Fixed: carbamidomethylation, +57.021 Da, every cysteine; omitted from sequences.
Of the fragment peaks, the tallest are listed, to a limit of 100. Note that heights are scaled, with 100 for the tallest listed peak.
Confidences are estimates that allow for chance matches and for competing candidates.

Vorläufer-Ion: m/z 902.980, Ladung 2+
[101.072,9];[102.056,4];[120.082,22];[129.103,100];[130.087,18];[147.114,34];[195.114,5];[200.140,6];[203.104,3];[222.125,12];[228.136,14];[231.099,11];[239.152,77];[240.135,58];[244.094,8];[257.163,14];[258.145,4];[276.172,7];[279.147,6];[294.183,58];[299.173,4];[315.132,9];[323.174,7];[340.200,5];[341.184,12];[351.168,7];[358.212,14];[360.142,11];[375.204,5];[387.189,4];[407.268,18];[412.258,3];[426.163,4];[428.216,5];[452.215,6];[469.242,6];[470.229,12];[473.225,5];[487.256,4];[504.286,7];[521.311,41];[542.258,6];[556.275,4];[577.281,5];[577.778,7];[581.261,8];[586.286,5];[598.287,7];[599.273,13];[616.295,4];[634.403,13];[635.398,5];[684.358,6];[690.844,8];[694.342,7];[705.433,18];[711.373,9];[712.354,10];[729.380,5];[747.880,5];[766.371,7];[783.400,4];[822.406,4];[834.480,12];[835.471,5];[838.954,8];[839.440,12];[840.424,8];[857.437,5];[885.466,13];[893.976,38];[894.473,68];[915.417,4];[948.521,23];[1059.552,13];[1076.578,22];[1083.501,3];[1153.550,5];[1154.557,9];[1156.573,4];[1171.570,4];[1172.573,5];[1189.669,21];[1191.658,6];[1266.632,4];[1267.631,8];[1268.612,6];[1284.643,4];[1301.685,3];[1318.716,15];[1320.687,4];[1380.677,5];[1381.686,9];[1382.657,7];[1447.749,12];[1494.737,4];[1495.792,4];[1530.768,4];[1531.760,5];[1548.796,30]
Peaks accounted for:
101.072 a1
102.056 E immonium
120.082 F immonium
129.103 y1-H2O
130.087 y1-NH3
147.114 y1
200.140 internal IN-CO
203.104 internal TE-CO
228.136 internal IN
231.099 internal TE
239.152 b2-H2O
240.135 b2-NH3
244.094 internal NE
257.163 b2
276.172 y2-H2O
294.183 y2
299.173 internal AIN
315.132 internal NEA
340.200 b3-H2O
341.184 b3-NH3
358.212 b3
360.142 internal TEE
375.204 internal NLF
407.268 y3
412.258 internal AINL
428.216 internal NEAI
469.242 b4-H2O
470.229 b4-NH3
473.225 internal TEEL
487.256 b4
504.286 y4-NH3
521.311 y4
542.258 b9-NH3^2
577.281 b10-H2O^2
577.778 b10-NH3^2
586.286 b10^2
598.287 b5-H2O
599.273 b5-NH3
616.295 b5
634.403 y5
690.844 b12-H2O^2
705.433 y6
711.373 b6-H2O
712.354 b6-NH3
729.380 b6
747.880 b13-NH3^2
834.480 y7
838.954 y14^2
839.440 b7-H2O
840.424 b7-NH3
857.437 b7
893.976 parent-H2O^2
894.473 parent-NH3^2
948.521 y8
1059.552 y9-NH3
1076.578 y9
1083.501 b9-NH3
1153.550 b10-H2O
1154.557 b10-NH3
1171.570 b10
1172.573 b10+i
1189.669 y10
1266.632 b11-H2O
1267.631 b11-NH3
1284.643 b11
1301.685 y11-NH3
1318.716 y11
1380.677 b12-H2O
1381.686 b12-NH3
1447.749 y12
1494.737 b13-NH3
1530.768 y13-H2O
1531.760 y13-NH3
1548.796 y13
Best candidate: QKTEELQNEAINLFK, probability 0.99
Mods: none; Molecular formula: C79H129N21O27; Monoisotopic mass: 1803.9367 Da; Bonds covered: 14 of 14; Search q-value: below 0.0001; Taxon: Candida albicans; Precursor neutral mass: 1803.945 Da

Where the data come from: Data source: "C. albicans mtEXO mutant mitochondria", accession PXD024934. The sample originates from Candida albicans. The proteins underwent trypsin digestion. Spectra were acquired by HCD fragmentation; the instrument was LTQ Orbitrap Elite.